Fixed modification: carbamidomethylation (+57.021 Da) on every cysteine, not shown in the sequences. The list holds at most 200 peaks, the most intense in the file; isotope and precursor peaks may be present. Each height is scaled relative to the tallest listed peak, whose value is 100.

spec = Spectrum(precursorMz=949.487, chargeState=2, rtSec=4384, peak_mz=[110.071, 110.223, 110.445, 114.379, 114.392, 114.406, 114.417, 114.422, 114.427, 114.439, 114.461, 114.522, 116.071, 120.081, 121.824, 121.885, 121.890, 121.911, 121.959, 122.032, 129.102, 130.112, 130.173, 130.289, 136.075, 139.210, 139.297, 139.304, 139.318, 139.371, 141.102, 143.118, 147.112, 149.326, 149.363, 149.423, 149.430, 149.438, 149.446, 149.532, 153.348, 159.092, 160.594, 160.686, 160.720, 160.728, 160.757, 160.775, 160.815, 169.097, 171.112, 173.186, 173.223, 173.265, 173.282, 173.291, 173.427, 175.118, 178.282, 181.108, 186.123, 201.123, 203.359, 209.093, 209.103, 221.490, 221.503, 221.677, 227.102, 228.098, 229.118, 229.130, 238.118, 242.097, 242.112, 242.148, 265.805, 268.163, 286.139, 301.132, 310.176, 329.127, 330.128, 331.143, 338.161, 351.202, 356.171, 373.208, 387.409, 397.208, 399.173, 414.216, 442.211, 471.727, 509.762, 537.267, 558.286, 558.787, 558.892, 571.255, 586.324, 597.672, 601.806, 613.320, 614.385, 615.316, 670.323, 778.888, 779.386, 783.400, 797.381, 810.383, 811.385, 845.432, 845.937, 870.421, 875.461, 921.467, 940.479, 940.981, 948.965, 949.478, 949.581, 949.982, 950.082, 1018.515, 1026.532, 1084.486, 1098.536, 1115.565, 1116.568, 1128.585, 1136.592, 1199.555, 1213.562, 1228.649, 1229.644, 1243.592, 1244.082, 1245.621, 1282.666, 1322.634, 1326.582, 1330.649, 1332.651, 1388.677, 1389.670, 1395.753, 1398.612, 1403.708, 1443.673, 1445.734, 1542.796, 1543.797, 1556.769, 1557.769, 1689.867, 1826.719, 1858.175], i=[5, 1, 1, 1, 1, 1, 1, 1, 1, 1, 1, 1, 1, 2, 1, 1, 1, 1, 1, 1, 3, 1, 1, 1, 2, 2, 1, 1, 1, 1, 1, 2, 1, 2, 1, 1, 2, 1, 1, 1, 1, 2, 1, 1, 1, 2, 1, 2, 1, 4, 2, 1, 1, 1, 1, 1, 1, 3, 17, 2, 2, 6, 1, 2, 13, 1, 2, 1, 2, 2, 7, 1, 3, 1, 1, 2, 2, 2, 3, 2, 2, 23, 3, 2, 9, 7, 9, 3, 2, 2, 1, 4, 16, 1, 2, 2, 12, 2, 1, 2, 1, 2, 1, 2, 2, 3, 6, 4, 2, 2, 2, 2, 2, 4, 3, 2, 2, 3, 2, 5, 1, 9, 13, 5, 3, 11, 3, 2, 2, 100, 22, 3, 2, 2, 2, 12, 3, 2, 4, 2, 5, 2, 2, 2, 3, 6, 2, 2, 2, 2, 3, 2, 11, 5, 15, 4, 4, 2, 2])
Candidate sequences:
1) HAFPLSNGQALFAFSYK, 0.99
Modifications: none; Monoisotopic mass: 1896.9523 Da; Intensity explained: 18%; Bond coverage: 11 of 16; Protein match: Phosphatidylinositol-3-phosphate phosphatase MTMR1 (MTMR1, Q13613); Organism: Homo sapiens; Observed mass: 1896.959 Da
Fragment annotation: 110.071 (Imm-H); 120.081 (Imm-F); 129.102 (y1-18); 136.075 (Imm-Y); 147.112 (y1); 181.108 (a2); 209.103 (b2); 310.176 (y2); 338.161 (b3-18); 356.171 (b3); 397.208 (y3); 615.316 (y5); 845.432 (y15^2+); 845.937 (y15^2+ isotope); 875.461 (y7); 940.479 (parent-18^2+); 940.981 (parent-17^2+); 949.478 (parent^2+); 949.982 (parent^2+ isotope); 1136.592 (b11); 1245.621 (y11); 1332.651 (y12); 1445.734 (y13); 1542.796 (y14); 1543.797 (y14 isotope); 1689.867 (y15)

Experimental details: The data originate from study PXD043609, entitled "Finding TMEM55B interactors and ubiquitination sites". The sample analysed here came from Homo sapiens. Sample details: strain: U2OS; material: cells; genotype: overexpression of TMEM55B-GFP; extract: GFP immunoprecipitation, gel bands. Proteins were proteolysed with trypsin. MS2 spectra: HCD, acquired on Orbitrap Fusion Lumos.